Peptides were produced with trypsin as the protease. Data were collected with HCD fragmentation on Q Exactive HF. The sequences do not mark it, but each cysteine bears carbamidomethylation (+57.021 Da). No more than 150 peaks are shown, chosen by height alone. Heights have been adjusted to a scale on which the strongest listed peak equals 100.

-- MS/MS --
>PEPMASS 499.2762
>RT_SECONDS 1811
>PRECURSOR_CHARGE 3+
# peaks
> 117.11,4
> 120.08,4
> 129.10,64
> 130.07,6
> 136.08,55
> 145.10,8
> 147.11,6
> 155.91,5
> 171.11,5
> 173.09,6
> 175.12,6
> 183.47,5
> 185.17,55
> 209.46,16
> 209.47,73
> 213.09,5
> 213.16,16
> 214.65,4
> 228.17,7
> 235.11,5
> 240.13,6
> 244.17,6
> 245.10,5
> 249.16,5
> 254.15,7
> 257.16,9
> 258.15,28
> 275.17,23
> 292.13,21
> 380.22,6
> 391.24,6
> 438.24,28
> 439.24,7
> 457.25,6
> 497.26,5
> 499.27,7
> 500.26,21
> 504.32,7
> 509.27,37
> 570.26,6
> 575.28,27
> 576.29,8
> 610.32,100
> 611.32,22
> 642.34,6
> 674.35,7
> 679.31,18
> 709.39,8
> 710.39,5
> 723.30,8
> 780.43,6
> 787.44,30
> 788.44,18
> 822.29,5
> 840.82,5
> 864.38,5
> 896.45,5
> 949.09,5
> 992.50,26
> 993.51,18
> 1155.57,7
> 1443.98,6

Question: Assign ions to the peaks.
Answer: y_1 at 147.11, y_2 at 275.17, y_3 at 438.24, y_4 at 509.27, y_5 at 610.32, y_6 at 709.39, y_7 at 780.43, y_9 at 992.50, y_10 at 1155.57, y_11++ at 642.34, b_2 at 213.16, b_4 at 504.32, b_7 at 787.44, y_1-H2O at 129.10, y_2-H2O at 257.16, y_2-NH3 at 258.15, a_2 at 185.17, internal TA-CO at 145.10, internal AV at 171.11, internal TA at 173.09, internal PD at 213.09, internal VK at 228.17, internal AY at 235.11, internal YQ at 292.13, internal VKY at 391.24, imm. Y at 136.08, y_3 isotope at 439.24, y_5 isotope at 611.32, y_6 isotope at 710.39, b_7 isotope at 788.44, y_9 isotope at 993.51

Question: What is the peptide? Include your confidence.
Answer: LVKYPDAVTAYQK
Confidence: firm